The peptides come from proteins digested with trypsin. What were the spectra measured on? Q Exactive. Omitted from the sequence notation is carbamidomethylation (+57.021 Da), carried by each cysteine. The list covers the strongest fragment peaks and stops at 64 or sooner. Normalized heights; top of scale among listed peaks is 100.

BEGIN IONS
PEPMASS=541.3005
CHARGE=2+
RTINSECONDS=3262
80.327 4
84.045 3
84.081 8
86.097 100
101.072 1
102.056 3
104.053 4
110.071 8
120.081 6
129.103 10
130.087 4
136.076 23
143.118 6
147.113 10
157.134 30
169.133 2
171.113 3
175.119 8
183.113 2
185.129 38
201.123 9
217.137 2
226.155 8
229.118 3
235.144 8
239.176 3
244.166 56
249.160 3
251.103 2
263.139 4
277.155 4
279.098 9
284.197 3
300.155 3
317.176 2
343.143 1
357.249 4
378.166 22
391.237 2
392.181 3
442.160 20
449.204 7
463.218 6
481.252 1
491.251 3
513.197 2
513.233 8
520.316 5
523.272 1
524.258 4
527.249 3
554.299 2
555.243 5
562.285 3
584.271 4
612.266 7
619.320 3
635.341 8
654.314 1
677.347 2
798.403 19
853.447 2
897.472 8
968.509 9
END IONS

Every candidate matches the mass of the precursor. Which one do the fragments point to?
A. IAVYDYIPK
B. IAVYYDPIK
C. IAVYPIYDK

A: IAVYDYIPK. Matches (b and y ions) = 11 for A, 8 for B and 7 for C.

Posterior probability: 99%
Ions assigned: 84.081 (Imm-K-NH3), 86.097 (Imm-L/I), 129.103 (y1-H2O), 130.087 (y1-NH3), 136.076 (Imm-Y), 143.118 (internal AV-CO), 147.113 (y1), 157.134 (a2), 171.113 (internal AV), 185.129 (b2), 226.155 (y2-H2O), 235.144 (internal VY-CO), 244.166 (y2), 249.160 (internal YI-CO), 251.103 (internal YD-CO), 263.139 (internal VY), 277.155 (internal YI), 279.098 (internal YD), 284.197 (b3), 357.249 (y3), 378.166 (internal VYD), 392.181 (internal DYI), 442.160 (internal YDY), 449.204 (internal AVYD), 520.316 (y4), 555.243 (internal YDYI), 562.285 (b5), 635.341 (y5), 798.403 (y6), 897.472 (y7), 968.509 (y8)